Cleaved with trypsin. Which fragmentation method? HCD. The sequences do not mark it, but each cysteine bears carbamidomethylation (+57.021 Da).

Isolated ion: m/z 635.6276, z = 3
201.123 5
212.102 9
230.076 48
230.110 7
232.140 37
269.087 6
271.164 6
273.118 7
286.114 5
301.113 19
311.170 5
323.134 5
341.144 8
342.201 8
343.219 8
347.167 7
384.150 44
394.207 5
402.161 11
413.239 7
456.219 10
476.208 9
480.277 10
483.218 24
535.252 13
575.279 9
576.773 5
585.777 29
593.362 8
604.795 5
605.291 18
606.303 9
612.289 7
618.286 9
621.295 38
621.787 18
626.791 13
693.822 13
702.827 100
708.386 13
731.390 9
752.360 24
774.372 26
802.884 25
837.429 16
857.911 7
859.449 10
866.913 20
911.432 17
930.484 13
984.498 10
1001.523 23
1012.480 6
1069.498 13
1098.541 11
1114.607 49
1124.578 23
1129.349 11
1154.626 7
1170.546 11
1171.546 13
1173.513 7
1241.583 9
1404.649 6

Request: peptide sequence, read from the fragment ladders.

Neutral precursor mass: 1903.861 Da, from m/z 635.6276 at charge 3+.

Stepping through the y ions from the C-terminus, beginning from water plus a proton (19.018):
y2 232.140: +213.122 = a gap consistent with G + R, or N + V
y3 347.167: +115.027 = D
y4 476.208: +129.041 = E
y5 575.279: +99.071 = V
y7 774.372: +199.093 = a gap consistent with A + Q
y8 911.432: +137.060 = H
y9 1012.480: +101.048 = T
y10 1069.498: +57.018 = G
y11 1170.546: +101.048 = T
y12 1241.583: +71.037 = A
y13 1404.649: +163.066 = Y
MH+ exceeds the last y ion by 500.22, corresponding to a gap (residues unknown)

b ladder, read from the N-terminal end, beginning with a proton (1.007):
b2 230.076: +229.069 = a gap consistent with D + N
b3 301.113: +71.037 = A
b4 402.161: +101.048 = T

The complement of y 1404.649 lies 99.07 from b 402.161: V

Reading, N- to C-terminus: [229.069 Da]ATVYATGTH[199.093 Da]VED[213.122 Da] (unresolved stretches are given as masses).

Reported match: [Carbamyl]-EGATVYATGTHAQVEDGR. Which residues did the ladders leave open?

229.069 Da is [Carbamyl]-EG, whose residues add up to 229.070.
199.093 Da is AQ, whose residues add up to 199.096.
213.122 Da is GR, whose residues add up to 213.123.
Total: 1903.866 Da calculated, 1903.861 Da from the precursor.

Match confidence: secure, 99%
Fragment annotation:
y13 2+	702.827
b2	230.076
b4-H2O	384.150
y12 2+	621.295
y2	232.140
y11 2+	585.777
y7	774.372
y15 2+	802.884
y14 2+	752.360
b5-H2O	483.218
y17 2+	866.913
b3	301.113
y8	911.432
y10 2+	535.252
y11 iso1	1171.546
y10	1069.498
y13-H2O 2+	693.822
y11	1170.546
b4	402.161
y8 2+	456.219
y12	1241.583
y5	575.279
y4	476.208
y17-H2O 2+	857.911
a3	273.118
y12-H2O 2+	612.289
y3	347.167
y13	1404.649
y9	1012.480
internal TV	201.123
y11-H2O 2+	576.773